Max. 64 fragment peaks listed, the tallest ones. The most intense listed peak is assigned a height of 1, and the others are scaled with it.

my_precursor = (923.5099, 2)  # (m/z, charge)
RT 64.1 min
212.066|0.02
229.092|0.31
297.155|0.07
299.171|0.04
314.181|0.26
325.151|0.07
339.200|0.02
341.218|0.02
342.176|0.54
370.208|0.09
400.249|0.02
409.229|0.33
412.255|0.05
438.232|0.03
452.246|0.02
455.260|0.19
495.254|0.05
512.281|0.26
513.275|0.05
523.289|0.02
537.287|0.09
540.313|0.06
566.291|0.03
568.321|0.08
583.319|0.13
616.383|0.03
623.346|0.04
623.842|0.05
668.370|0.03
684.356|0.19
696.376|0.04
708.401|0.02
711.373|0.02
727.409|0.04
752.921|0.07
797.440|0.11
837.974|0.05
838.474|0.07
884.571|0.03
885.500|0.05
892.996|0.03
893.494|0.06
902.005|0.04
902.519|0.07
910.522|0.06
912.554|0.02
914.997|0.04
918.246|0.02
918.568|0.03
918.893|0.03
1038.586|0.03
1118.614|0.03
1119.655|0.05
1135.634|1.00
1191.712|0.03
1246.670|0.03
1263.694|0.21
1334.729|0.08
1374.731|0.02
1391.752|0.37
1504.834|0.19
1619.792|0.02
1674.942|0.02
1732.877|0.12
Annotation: {"b(2)-NH3": 212.066, "b(2)": 229.092, "internal AQP": 297.155, "a(3)": 314.181, "b(3)-NH3": 325.151, "internal PQL": 339.200, "internal GILG": 341.218, "b(3)": 342.176, "internal LGAQ": 370.208, "y(3)": 409.229, "b(4)-NH3": 438.232, "b(4)": 455.260, "b(5)-NH3": 495.254, "b(5)": 512.281, "y(4)": 537.287, "b(6)-NH3": 566.291, "y(9)^2": 568.321, "b(6)": 583.319, "y(10)-NH3^2": 623.842, "y(5)": 684.356, "y(12)^2": 696.376, "b(7)": 711.373, "internal PQLIFQ": 727.409, "y(13)^2": 752.921, "y(6)": 797.440, "y(15)^2": 837.974, "y(15)^2 isotope": 838.474, "y(7)-NH3": 893.494, "y(7)": 910.522, "parent-NH3^2": 914.997, "y(8)": 1038.586, "y(9)-NH3": 1118.614, "y(9)": 1135.634, "y(10)-NH3": 1246.670, "y(10)": 1263.694, "y(11)": 1334.729, "y(12)-NH3": 1374.731, "y(12)": 1391.752, "y(13)": 1504.834, "y(15)": 1674.942}
Likeliest peptide: [+43.0058]-QGILGAQPQLIFQPHR
ID confidence: very strong
Mods: carbamylation on the N-terminus
Calculated mass: 1845.0010 Da
Precursor error: +2.3 ppm
Share of listed intensity explained: 85%
Bonds covered: 13 of 15
Protein match: Cell cycle and apoptosis regulator protein 2 (CCAR2, Q8N163)
Protein's organism: Homo sapiens
Precursor neutral mass: 1845.005 Da
Order not shown by the fragments: P14-R16

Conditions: Species of origin: Homo sapiens. Sample details: strain: BT-474; material: cultured breast cancer cells; extract: full proteome, hydrophilic strong anion exchange fractionation; fraction: 1. Proteolysis: trypsin. Fragmented using HCD.